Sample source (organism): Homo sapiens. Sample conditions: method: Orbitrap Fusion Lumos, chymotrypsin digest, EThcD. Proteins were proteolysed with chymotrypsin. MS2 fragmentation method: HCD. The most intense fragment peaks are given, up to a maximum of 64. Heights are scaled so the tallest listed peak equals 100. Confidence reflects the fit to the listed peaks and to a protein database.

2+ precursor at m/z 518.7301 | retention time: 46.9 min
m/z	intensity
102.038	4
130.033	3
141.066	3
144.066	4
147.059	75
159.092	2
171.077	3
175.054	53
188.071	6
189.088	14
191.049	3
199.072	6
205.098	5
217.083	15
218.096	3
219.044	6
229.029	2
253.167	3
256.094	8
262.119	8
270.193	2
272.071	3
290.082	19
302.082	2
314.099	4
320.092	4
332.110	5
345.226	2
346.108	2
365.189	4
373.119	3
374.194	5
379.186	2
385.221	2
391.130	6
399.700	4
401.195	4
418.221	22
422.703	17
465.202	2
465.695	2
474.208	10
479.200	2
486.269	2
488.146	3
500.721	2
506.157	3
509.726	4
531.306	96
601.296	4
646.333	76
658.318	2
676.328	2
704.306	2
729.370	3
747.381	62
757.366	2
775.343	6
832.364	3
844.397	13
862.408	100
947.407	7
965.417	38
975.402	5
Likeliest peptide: ACDTDLRGW, probability 99%
Molecular formula: C43H65N13O15S
Calculated monoisotopic mass: 1035.4444 Da
Mass error: +1.2 ppm
Explained intensity: 91%
Protein match: Uromodulin (UMOD, P07911)
Protein positions: 194-202
Taxon: Homo sapiens
Identified fragments:
a2: 147.059
imm(W): 159.092
b2: 175.054
internal DT-CO: 189.088
internal CD-CO: 191.049
internal DT-H2O: 199.072
y1: 205.098
internal DT: 217.083
internal CD: 219.044
y2: 262.119
internal LR: 270.193
b3-H2O: 272.071
b3: 290.082
internal CDT-H2O: 302.082
internal DTD-H2O: 314.099
internal CDT: 320.092
internal DTD: 332.110
y6-H2O 2+: 365.189
b4-H2O: 373.119
y6 2+: 374.194
internal DLR: 385.221
b4: 391.130
y3-NH3: 401.195
y3: 418.221
y7-H2O 2+: 422.703
y8-H2O 2+: 474.208
internal TDLR: 486.269
b5-H2O: 488.146
b5: 506.157
p-H2O 2+: 509.726
y4: 531.306
y5: 646.333
y6-H2O: 729.370
y6: 747.381
b7: 775.343
b8: 832.364
y7-H2O: 844.397
y7: 862.408
y8-H2O: 947.407
y8: 965.417